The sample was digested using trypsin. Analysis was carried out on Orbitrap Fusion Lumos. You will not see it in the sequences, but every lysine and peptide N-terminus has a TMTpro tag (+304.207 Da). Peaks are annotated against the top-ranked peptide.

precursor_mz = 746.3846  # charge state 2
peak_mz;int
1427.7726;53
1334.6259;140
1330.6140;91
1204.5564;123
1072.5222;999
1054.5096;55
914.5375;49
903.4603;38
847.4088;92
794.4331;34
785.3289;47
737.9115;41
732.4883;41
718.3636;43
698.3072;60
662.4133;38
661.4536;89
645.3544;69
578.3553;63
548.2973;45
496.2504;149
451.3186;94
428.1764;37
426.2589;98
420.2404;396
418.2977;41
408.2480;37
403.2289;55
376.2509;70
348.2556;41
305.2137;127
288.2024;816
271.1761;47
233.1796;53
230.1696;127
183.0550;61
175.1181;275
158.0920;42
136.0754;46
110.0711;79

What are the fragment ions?
1072.5222,y9
288.2024,y2
420.2404,b1
175.1181,y1
305.2137,whole tag
1204.5564,b8
847.4088,b5
645.3544,y5
403.2289,y3
1054.5096,y9-H2O
271.1761,y2-NH3
718.3636,b4
158.0920,y1-NH3
428.1764,internal-PSNE

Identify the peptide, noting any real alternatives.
{"DPSNELEDLR": "confident"}

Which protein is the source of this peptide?
Nesprin-3 (Syne3, Q4FZC9), residues 868 to 877.